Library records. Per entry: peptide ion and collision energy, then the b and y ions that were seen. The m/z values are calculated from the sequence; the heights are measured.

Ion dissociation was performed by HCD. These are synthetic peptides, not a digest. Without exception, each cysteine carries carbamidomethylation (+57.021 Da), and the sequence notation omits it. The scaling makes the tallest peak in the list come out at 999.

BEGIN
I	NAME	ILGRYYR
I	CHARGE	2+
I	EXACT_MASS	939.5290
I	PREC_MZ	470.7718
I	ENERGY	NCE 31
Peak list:
[175.1190,999] [y(1)]
[227.1754,419] [b(2)]
[284.1969,22] [b(3)]
[329.1770,45] [y(4)²⁺]
[338.1823,117] [y(2)]
[357.6877,250] [y(5)²⁺]
[414.2298,504] [y(6)²⁺]
[440.2980,210] [b(4)]
[501.2456,376] [y(3)]
[603.3613,122] [b(5)]
[714.3682,244] [y(5)]
[766.4246,455] [b(6)]
[827.4523,130] [y(6)]
END

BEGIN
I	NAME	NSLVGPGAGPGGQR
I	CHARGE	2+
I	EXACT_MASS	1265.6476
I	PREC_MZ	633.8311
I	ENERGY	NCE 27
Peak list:
[175.1190,9] [y(1)]
[202.0822,107] [b(2)]
[303.1775,3] [y(2)]
[315.1663,456] [b(3)]
[360.1990,3] [y(3)]
[398.7067,92] [y(9)²⁺]
[414.2347,113] [b(4)]
[417.2205,3] [y(4)]
[427.2174,126] [y(10)²⁺]
[471.2562,35] [b(5)]
[476.7516,65] [y(11)²⁺]
[514.2732,49] [y(5)]
[533.2936,50] [y(12)²⁺]
[571.2947,147] [y(6)]
[576.8096,10] [y(13)²⁺]
[625.3304,24] [b(7)]
[642.3318,31] [y(7)]
[696.3675,14] [b(8)]
[699.3533,30] [y(8)]
[753.3890,7] [b(9)]
[796.4060,424] [y(9)]
[853.4275,999] [y(10)]
[952.4959,339] [y(11)]
[1065.5800,28] [y(12)]
END

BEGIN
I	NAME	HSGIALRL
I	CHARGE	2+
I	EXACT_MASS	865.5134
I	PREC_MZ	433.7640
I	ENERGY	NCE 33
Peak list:
[132.1019,98] [y(1)]
[225.0982,336] [b(2)]
[282.1197,27] [b(3)]
[288.2030,32] [y(2)]
[368.2166,253] [b(7)²⁺]
[395.2037,40] [b(4)]
[401.2871,19] [y(3)]
[466.2408,40] [b(5)]
[472.3242,107] [y(4)]
[579.3250,22] [b(6)]
[585.4083,53] [y(5)]
[642.4297,454] [y(6)]
[729.4617,999] [y(7)]
[735.4260,20] [b(7)]
END

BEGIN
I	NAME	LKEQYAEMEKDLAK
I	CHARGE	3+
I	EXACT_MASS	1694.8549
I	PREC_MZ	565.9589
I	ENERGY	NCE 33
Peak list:
[147.1128,558] [y(1)]
[218.1499,295] [y(2)]
[242.1863,341] [b(2)]
[287.6816,59] [y(5)²⁺]
[331.2340,385] [y(3)]
[331.6790,29] [b(5)²⁺]
[352.2029,28] [y(6)²⁺]
[367.1976,27] [b(6)²⁺]
[371.2289,165] [b(3)]
[417.7231,261] [y(7)²⁺]
[431.7189,21] [b(7)²⁺]
[446.2609,307] [y(4)]
[482.2444,98] [y(8)²⁺]
[499.2875,45] [b(4)]
[517.7630,180] [y(9)²⁺]
[574.3559,346] [y(5)]
[599.2946,300] [y(10)²⁺]
[662.3508,88] [b(5)]
[663.3239,179] [y(11)²⁺]
[683.3214,229] [b(11)²⁺]
[703.3985,458] [y(6)]
[727.8452,999] [y(12)²⁺]
[733.3879,110] [b(6)]
[739.8634,76] [b(12)²⁺]
[775.3820,46] [b(13)²⁺]
[791.8927,573] [y(13)²⁺]
[834.4390,514] [y(7)]
[862.4305,184] [b(7)]
[963.4816,387] [y(8)]
[993.4710,49] [b(8)]
[1034.5187,378] [y(9)]
[1122.5135,44] [b(9)]
[1197.5820,408] [y(10)]
[1325.6406,19] [y(11)]
[1454.6832,21] [y(12)]
END

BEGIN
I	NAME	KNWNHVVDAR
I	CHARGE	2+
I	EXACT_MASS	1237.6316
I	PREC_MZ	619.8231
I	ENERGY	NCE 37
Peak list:
[175.1190,128] [y(1)]
[243.1452,28] [b(2)]
[246.1561,999] [y(2)]
[348.6930,50] [y(6)²⁺]
[361.1830,42] [y(3)]
[405.7145,16] [y(7)²⁺]
[429.2245,26] [b(3)]
[460.2514,86] [y(4)]
[555.7756,39] [y(9)²⁺]
[559.3198,153] [y(5)]
[680.3263,38] [b(5)]
[696.3787,207] [y(6)]
[779.3947,30] [b(6)]
[810.4217,184] [y(7)]
[878.4631,9] [b(7)]
[993.4901,45] [b(8)]
[996.5010,148] [y(8)]
[1110.5439,98] [y(9)]
END

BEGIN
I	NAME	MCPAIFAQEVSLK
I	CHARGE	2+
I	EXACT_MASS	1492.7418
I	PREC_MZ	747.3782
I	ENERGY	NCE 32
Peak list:
[147.1128,108] [y(1)]
[260.1969,56] [y(2)]
[292.0784,821] [b(2)]
[347.2289,189] [y(3)]
[389.1312,38] [b(3)]
[446.2973,142] [y(4)]
[460.1683,141] [b(4)]
[461.2556,11] [y(8)²⁺]
[517.7977,18] [y(9)²⁺]
[573.2524,38] [b(5)]
[575.3399,97] [y(5)]
[601.8426,294] [y(11)²⁺]
[681.8579,50] [y(12)²⁺]
[703.3985,168] [y(6)]
[720.3207,11] [b(6)]
[774.4356,383] [y(7)]
[791.3578,6] [b(7)]
[921.5040,828] [y(8)]
[1034.5880,357] [y(9)]
[1105.6252,179] [y(10)]
[1202.6780,999] [y(11)]
[1362.7086,13] [y(12)]
END

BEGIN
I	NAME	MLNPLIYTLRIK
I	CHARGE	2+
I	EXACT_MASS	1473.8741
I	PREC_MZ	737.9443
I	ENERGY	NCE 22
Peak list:
[147.1128,75] [y(1)]
[245.1318,227] [b(2)]
[260.1969,68] [y(2)]
[359.1747,462] [b(3)]
[416.2980,62] [y(3)]
[456.2275,28] [b(4)]
[529.3820,48] [y(4)]
[558.8606,530] [y(9)²⁺]
[569.3116,132] [b(5)]
[608.3495,52] [b(10)²⁺]
[615.8821,999] [y(10)²⁺]
[630.4297,143] [y(5)]
[664.8916,41] [b(11)²⁺]
[672.4241,122] [y(11)²⁺]
[682.3956,246] [b(6)]
[793.4930,591] [y(6)]
[845.4590,37] [b(7)]
[906.5771,227] [y(7)]
[1019.6612,45] [y(8)]
[1116.7140,711] [y(9)]
[1215.6918,55] [b(10)]
[1230.7568,135] [y(10)]
[1328.7759,51] [b(11)]
END

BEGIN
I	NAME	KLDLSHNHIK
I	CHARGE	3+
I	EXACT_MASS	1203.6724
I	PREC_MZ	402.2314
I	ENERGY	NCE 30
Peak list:
[147.1128,999] [y(1)]
[242.1863,60] [b(2)]
[260.1969,257] [y(2)]
[324.6824,254] [y(5)²⁺]
[357.2133,51] [b(3)]
[368.1985,274] [y(6)²⁺]
[397.2558,151] [y(3)]
[424.7405,317] [y(7)²⁺]
[470.2973,40] [b(4)]
[482.2540,604] [y(8)²⁺]
[511.2987,307] [y(4)]
[529.7907,136] [b(9)²⁺]
[538.7960,542] [y(9)²⁺]
[648.3576,208] [y(5)]
[694.3882,36] [b(6)]
[735.3896,337] [y(6)]
[808.4312,57] [b(7)]
[848.4737,139] [y(7)]
[963.5007,119] [y(8)]
END

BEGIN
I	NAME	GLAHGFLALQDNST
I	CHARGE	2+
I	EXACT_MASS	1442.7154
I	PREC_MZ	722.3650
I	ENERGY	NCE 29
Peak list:
[120.0655,70] [y(1)]
[171.1128,53] [b(2)]
[207.0975,202] [y(2)]
[242.1499,141] [b(3)]
[321.1405,45] [y(3)]
[379.2088,156] [b(4)]
[384.2136,55] [b(8)²⁺]
[436.1674,73] [y(4)]
[436.2303,91] [b(5)]
[440.7556,79] [b(9)²⁺]
[504.7849,43] [b(10)²⁺]
[562.2984,70] [b(11)²⁺]
[564.2260,137] [y(5)]
[583.2987,307] [b(6)]
[619.3198,39] [b(12)²⁺]
[662.8359,248] [b(13)²⁺]
[677.3101,70] [y(6)]
[696.3828,529] [b(7)]
[748.3472,27] [y(7)]
[767.4199,999] [b(8)]
[880.5040,763] [b(9)]
[1008.5625,486] [b(10)]
[1123.5895,197] [b(11)]
[1237.6324,120] [b(12)]
END

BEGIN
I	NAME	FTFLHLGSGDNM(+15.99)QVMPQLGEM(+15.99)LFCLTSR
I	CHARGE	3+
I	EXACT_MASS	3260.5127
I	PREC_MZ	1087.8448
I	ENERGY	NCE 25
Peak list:
[175.1190,40] [y(1)]
[249.1234,15] [b(2)]
[262.1510,89] [y(2)]
[363.1987,111] [y(3)]
[476.2827,69] [y(4)]
[636.3134,167] [y(5)]
[646.3348,25] [b(5)]
[668.8032,42] [b(12)²⁺]
[671.8283,34] [y(11)²⁺]
[732.8325,237] [b(13)²⁺]
[735.8576,17] [y(12)²⁺]
[759.4188,42] [b(6)]
[782.3666,342] [b(14)²⁺]
[783.3818,281] [y(6)]
[784.3840,999] [y(13)²⁺]
[847.8869,162] [b(15)²⁺]
[849.9042,218] [y(14)²⁺]
[896.4658,56] [y(7)]
[903.4723,27] [b(8)]
[960.4426,52] [b(17)²⁺]
[1016.9846,66] [b(18)²⁺]
[1043.5012,51] [y(8)]
[1045.4954,51] [b(19)²⁺]
[1075.5208,35] [b(10)]
[1094.0068,11] [y(18)²⁺]
[1172.5438,48] [y(9)]
[1183.5343,22] [b(21)²⁺]
[1189.5636,40] [b(11)]
[1229.5653,296] [y(10)]
[1240.0764,19] [b(22)²⁺]
[1313.6106,16] [b(23)²⁺]
[1336.5990,33] [b(12)]
[1342.6494,100] [y(11)]
[1464.6576,24] [b(13)]
[1470.7080,19] [y(12)]
[1563.7261,100] [b(14)]
[1567.7607,403] [y(13)]
[1694.7665,212] [b(15)]
[1698.8011,81] [y(14)]
[1919.8778,17] [b(17)]
END

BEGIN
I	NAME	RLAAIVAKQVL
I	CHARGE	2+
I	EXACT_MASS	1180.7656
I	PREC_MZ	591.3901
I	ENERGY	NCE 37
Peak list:
[132.1019,138] [y(1)]
[231.1703,64] [y(2)]
[359.2289,48] [y(3)]
[412.2667,77] [b(4)]
[476.3085,738] [b(9)²⁺]
[487.3239,23] [y(4)]
[525.3508,342] [b(5)]
[525.8428,256] [b(10)²⁺]
[624.4191,611] [b(6)]
[695.4563,957] [b(7)]
[823.5512,999] [b(8)]
[951.6098,93] [b(9)]
END

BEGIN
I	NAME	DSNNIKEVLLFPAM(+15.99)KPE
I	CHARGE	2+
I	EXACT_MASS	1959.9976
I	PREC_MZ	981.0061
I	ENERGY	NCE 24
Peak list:
[148.0604,140] [y(1)]
[373.2082,198] [y(3)]
[431.1521,166] [b(4)]
[544.2361,293] [b(5)]
[688.3334,999] [y(6)]
[801.3737,168] [b(7)]
[835.4019,651] [y(7)]
[900.4421,336] [b(8)]
[923.4926,435] [y(16)²⁺]
[948.4859,420] [y(8)]
[1013.5262,260] [b(9)]
[1061.5699,252] [y(9)]
[1126.6102,309] [b(10)]
[1160.6384,160] [y(10)]
[1273.6787,568] [b(11)]
END